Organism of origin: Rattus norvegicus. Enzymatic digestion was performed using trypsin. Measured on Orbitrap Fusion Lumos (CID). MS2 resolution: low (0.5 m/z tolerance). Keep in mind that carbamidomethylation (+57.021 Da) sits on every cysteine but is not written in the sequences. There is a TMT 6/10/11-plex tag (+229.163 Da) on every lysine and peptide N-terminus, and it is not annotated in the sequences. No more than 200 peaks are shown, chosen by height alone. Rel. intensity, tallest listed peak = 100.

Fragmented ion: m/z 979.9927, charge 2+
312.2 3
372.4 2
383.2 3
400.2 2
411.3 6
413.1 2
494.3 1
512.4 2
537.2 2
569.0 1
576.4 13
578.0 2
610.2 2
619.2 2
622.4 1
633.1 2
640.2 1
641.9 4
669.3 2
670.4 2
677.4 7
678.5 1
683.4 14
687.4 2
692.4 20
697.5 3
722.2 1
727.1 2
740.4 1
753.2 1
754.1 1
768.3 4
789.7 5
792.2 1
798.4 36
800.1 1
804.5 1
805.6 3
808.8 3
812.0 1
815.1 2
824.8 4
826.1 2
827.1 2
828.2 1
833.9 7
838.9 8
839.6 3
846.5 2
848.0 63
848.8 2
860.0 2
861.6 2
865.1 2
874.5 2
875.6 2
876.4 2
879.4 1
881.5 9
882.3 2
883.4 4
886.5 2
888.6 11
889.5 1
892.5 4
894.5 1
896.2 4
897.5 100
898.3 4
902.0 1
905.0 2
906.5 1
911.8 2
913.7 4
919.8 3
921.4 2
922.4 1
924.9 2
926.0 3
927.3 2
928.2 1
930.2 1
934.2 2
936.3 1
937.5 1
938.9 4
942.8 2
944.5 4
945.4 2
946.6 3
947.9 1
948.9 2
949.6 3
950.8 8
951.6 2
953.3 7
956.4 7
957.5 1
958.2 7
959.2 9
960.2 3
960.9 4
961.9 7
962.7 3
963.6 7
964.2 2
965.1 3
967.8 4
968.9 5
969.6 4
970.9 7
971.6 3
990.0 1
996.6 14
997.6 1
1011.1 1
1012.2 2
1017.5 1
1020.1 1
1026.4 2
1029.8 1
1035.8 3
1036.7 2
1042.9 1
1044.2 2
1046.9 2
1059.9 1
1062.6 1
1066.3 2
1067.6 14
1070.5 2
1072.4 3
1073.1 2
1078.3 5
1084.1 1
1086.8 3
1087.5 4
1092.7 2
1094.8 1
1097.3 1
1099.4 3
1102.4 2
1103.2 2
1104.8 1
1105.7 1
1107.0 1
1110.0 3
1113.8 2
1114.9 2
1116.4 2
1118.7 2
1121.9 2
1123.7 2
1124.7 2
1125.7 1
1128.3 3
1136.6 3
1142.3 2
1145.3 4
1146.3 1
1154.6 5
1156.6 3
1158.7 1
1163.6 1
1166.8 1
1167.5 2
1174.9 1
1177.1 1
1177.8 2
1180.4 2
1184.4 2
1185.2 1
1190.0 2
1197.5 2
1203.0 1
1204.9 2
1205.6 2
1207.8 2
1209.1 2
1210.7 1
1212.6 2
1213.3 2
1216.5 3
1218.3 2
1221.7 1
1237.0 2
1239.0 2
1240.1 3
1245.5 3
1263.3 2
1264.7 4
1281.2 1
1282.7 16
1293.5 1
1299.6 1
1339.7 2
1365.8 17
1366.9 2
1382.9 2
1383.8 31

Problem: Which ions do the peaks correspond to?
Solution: 576.4 (y5), 677.4 (y6 +T), 805.6 (y7 +Q), 892.5 (y8 +S), 963.6 (y9 +A), 697.5 (b4), 881.5 (b6 +AI), 996.6 (b7 +D), 1067.6 (b8 +A), 1154.6 (b9 +S), 1282.7 (b10 +Q), 1383.8 (b11 +T), 692.4 (b11++), 798.4 (b13++ +PD), 848.0 (b14++ +V), 897.5 (b15++ +V), 1136.6 (b9-H2O), 1264.7 (b10-H2O), 1365.8 (b11-H2O), 683.4 (b11-H2O++), 888.6 (b15-H2O++), 678.5 (y6 M+1), 882.3 (b6 M+1), 997.6 (b7 M+1), 1366.9 (b11-H2O M+1)

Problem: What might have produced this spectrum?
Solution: GIHCAIDASQTPDVVF
ID confidence: almost certain, 99%

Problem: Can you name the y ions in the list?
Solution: y5, y6, y7, y8 and y9.

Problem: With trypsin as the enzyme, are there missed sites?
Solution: Missed sites: 0.